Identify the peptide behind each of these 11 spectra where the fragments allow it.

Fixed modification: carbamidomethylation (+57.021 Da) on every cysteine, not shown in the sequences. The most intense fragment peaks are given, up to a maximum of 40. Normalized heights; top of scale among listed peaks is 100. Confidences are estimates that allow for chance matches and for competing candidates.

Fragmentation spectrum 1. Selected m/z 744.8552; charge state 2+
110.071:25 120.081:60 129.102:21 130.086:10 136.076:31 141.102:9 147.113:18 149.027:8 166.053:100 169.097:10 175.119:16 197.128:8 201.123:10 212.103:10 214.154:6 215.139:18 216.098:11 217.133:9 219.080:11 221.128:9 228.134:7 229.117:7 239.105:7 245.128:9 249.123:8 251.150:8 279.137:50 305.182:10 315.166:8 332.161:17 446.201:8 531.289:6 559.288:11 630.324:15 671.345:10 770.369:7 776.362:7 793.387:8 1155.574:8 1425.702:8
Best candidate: APFSNLYTTSQLM(ox)
Probability correct: 85%
Runners-up: none found
Interpreted peaks: imm F 120.081, imm Y 136.076, a2 141.102, y1 166.053, b2 169.097, y2-CH4SO 215.139, internal SQ 216.098, internal PF-CO 217.133, internal NL 228.134, internal PF 245.128, y2 279.137, internal SNL 315.166, internal PFS 332.161, internal PFSN 446.201, internal PFSNL 559.288, b6 630.324, b7-NH3 776.362, b7 793.387

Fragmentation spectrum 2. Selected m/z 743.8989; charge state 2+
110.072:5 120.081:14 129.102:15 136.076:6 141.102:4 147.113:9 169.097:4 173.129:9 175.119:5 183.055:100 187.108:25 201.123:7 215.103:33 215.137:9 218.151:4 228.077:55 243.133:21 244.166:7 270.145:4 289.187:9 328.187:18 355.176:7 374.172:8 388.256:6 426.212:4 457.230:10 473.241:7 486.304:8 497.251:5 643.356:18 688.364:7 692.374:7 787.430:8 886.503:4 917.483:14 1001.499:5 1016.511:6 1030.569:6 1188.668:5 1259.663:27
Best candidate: unknown

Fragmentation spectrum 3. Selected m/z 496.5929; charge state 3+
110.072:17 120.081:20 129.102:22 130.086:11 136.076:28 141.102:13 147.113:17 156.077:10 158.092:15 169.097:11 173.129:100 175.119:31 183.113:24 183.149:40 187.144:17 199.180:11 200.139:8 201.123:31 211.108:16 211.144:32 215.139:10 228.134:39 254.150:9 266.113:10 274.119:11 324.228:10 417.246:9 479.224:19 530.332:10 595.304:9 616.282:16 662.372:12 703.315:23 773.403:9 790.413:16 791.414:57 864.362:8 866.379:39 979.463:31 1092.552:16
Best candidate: not identified

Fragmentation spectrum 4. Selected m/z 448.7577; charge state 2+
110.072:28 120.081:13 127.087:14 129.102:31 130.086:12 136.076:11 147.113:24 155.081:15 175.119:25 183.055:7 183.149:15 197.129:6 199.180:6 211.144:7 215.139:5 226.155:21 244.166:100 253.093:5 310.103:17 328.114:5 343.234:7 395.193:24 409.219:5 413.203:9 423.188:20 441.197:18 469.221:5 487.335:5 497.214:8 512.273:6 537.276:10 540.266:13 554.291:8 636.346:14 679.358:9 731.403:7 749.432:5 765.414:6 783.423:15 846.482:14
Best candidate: no confident match

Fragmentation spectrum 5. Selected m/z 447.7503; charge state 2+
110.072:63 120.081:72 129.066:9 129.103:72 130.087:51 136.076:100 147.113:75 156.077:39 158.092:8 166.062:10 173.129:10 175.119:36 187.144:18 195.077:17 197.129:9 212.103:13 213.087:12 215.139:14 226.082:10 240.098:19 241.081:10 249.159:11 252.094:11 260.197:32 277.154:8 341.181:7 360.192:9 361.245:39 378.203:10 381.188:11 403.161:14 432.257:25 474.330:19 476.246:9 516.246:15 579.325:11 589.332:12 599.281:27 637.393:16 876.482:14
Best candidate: QEYLTLK
Probability correct: 85%
Runners-up: QEYITIK - 10%
Interpreted peaks for the first candidate: y1-H2O 129.103, y1-NH3 130.087, imm Y 136.076, y1 147.113, internal LT-CO 187.144, internal LT-H2O 197.129, internal LT 215.139, b2-H2O 240.098, b2-NH3 241.081, internal YL-CO 249.159, y2 260.197, internal YL 277.154, internal YLT-H2O 360.192, y3 361.245, internal YLT 378.203, b3-H2O 403.161, y4 474.330, b4-H2O 516.246, y5 637.393

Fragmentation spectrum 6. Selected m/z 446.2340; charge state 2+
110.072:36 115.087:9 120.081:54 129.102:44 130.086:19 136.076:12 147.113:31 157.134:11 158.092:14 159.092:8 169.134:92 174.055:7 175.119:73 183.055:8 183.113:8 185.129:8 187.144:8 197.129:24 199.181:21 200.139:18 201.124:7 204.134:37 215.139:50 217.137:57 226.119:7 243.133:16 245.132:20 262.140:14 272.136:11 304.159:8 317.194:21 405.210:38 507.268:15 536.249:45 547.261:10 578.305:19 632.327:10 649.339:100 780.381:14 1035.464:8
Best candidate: ELLMTER
Probability correct: 90%
Runners-up: none found
Interpreted peaks: y1-NH3 158.092, y1 175.119, a2 215.139, b2 243.133, y2 304.159, y3 405.210, y4 536.249, y5 649.339

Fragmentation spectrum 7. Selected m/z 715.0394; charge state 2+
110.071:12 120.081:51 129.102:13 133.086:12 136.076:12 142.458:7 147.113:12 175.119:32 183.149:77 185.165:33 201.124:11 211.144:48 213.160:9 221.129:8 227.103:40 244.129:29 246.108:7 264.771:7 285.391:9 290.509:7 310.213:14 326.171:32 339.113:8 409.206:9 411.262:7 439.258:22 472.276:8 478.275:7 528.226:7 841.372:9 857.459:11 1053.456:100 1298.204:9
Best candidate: no peptide assigned

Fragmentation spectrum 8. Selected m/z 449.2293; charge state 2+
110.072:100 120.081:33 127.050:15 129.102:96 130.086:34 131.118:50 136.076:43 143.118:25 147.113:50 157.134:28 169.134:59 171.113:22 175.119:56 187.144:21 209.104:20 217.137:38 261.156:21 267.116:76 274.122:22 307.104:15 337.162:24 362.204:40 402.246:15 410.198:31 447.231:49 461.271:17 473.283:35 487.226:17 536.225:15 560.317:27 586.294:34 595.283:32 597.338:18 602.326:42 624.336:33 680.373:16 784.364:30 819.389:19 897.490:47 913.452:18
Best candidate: LCYVTNK
Probability correct: 98%
Runners-up: none found
Interpreted peaks: y1-H2O 129.102, y1-NH3 130.086, imm Y 136.076, y1 147.113, y2 261.156, b2 274.122, y3 362.204, y4 461.271, y5 624.336, y6 784.364

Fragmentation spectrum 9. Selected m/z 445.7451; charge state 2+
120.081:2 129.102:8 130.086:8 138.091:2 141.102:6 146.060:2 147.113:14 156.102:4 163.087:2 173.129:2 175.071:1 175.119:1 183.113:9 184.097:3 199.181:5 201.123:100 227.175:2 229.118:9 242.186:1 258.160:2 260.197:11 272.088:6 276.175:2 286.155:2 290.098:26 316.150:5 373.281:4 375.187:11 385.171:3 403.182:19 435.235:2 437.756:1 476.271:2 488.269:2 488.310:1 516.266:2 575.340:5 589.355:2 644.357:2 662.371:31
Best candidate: DLSSDLIK
Probability correct: 95%
Runners-up: none found
Interpreted peaks: y1-H2O 129.102, y1-NH3 130.086, y1 147.113, internal SS 175.071, internal LI-CO 199.181, a2 201.123, internal LI 227.175, b2 229.118, y2-H2O 242.186, y2 260.197, internal SSD-H2O 272.088, internal SSD 290.098, b3 316.150, y3 373.281, a4 375.187, b4-H2O 385.171, b4 403.182, y4 488.310, y5 575.340, y6-H2O 644.357, y6 662.371

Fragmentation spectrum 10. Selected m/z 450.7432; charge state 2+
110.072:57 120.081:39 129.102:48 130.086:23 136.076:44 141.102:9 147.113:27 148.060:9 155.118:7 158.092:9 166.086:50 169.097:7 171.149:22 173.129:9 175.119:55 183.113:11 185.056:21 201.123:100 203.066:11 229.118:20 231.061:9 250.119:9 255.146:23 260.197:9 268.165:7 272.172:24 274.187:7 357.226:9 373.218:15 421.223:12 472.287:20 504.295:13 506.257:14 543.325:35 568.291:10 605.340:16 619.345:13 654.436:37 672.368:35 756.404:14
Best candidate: DLEATVPR
Probability correct: 90%
Runners-up: none found
Interpreted peaks: y1-NH3 158.092, y1 175.119, a2 201.123, b2 229.118, y2-NH3 255.146, y2 272.172, y4 472.287, y5 543.325, y6 672.368

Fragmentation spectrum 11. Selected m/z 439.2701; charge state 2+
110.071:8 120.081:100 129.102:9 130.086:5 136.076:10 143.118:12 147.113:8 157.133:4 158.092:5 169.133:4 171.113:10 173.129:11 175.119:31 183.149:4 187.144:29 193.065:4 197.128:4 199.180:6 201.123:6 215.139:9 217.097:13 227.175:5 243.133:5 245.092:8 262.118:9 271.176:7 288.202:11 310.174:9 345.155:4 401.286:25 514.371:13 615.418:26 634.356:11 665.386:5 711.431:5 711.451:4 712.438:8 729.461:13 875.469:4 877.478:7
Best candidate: unassigned

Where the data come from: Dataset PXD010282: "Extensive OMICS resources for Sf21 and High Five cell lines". The study's record names Spodoptera frugiperda and Trichoplusia ni. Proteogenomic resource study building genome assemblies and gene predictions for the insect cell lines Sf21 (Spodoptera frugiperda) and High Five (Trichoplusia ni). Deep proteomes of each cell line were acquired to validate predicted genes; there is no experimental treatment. Enzyme: trypsin. These are deconvoluted peaks, so an ion of higher charge, the precursor included, can appear at its 1+ m/z.